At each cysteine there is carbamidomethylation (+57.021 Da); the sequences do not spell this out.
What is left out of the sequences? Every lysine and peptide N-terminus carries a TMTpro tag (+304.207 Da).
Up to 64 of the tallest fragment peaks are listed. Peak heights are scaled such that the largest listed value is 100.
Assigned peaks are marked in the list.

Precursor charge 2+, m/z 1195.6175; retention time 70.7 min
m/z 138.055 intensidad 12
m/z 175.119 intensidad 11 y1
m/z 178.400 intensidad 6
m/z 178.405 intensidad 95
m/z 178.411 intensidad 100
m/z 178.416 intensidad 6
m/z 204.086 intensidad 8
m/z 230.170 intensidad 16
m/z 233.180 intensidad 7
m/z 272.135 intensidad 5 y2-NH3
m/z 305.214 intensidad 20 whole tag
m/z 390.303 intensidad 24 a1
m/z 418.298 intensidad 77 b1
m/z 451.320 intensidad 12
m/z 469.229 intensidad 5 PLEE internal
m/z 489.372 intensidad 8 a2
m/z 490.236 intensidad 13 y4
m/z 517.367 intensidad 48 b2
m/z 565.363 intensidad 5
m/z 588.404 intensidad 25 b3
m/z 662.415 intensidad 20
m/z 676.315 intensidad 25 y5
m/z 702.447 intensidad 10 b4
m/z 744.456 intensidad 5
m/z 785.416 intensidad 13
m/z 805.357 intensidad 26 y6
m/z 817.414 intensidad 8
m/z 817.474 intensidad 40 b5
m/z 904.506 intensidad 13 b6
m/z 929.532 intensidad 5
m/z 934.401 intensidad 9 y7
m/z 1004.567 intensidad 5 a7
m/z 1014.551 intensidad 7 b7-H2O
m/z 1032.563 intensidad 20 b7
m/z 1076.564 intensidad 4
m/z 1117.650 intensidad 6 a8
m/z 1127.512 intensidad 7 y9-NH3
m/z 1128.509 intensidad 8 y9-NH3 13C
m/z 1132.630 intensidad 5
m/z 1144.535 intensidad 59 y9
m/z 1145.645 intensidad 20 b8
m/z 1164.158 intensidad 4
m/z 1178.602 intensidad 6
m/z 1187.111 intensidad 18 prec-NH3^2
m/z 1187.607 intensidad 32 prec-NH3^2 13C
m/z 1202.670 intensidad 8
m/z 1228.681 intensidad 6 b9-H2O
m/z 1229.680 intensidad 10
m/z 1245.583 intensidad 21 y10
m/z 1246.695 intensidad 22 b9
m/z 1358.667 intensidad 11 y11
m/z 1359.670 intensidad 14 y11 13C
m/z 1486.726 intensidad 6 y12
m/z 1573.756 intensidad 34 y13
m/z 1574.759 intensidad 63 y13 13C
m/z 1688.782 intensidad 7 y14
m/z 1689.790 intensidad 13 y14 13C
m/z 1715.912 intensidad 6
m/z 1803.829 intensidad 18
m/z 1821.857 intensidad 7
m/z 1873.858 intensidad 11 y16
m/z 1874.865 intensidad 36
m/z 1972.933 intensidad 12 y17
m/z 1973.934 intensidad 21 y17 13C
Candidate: LVANDSQLTPLEEWSNNR - high, 99%
Formula: C97[13C]7H165N27[15N]2O35; Mass error: +0.3 ppm; Share of listed intensity explained: 65%; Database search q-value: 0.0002; Taxon: Homo sapiens; Measured neutral mass: 2389.220 Da; Order not fixed by the main ion series: P10-L11, S15-N17

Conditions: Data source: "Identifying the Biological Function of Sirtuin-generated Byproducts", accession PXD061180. Taxon: Homo sapiens. The sample: strain: HCT116; material: cell lysate; extract: soluble fraction after 48-58 °C heat gradient; multiplexed treatments: water control, O-acetyl-ADP-ribose, ADP-ribose, nicotinamide, NAD, AMP (1 mM each). enzyme=trypsin. Instrument: Orbitrap Fusion Lumos, HCD.